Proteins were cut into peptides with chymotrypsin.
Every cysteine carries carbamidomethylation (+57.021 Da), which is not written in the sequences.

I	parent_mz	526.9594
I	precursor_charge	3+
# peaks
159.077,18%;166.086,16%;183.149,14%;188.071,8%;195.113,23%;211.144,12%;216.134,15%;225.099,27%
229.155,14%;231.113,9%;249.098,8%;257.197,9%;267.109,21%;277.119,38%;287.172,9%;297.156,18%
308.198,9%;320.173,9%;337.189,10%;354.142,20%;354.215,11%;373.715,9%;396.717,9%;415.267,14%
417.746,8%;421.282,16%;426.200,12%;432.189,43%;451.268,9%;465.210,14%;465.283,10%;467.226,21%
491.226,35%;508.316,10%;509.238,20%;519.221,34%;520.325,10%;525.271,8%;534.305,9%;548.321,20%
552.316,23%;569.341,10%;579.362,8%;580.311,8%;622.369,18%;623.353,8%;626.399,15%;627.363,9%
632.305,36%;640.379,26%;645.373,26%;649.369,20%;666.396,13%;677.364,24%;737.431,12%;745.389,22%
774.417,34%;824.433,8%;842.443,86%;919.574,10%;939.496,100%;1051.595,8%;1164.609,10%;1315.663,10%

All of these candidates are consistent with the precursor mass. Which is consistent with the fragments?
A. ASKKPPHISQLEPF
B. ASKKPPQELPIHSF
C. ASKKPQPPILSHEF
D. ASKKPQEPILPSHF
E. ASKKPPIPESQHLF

Candidate C: ASKKPQPPILSHEF.

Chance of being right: 99%
Peak annotations: 159.077: b2, 166.086: y1, 183.149: int PI-28, 195.113: int PP, 211.144: int PI, 216.134: int SK, 225.099: int SH, 249.098: int HE-18, 257.197: int KK, 267.109: int HE, 277.119: y2-18, 287.172: b3, 308.198: int PPI, 354.142: int SHE, 354.215: int KPQ, 415.267: b4, 417.746: b8^2+, 421.282: int PPIL, 432.189: y3, 451.268: int KPQP, 465.283: b9-18^2+, 467.226: int LSHE, 508.316: int PPILS, 519.221: y4, 525.271: y9-18^2+, 548.321: int PILSH, 622.369: b6-18, 623.353: b6-17, 632.305: y5, 640.379: b6, 645.373: int PPILSH, 677.364: int PILSHE, 737.431: b7, 745.389: y6, 824.433: y7-18, 842.443: y7, 939.496: y8, 1164.609: y10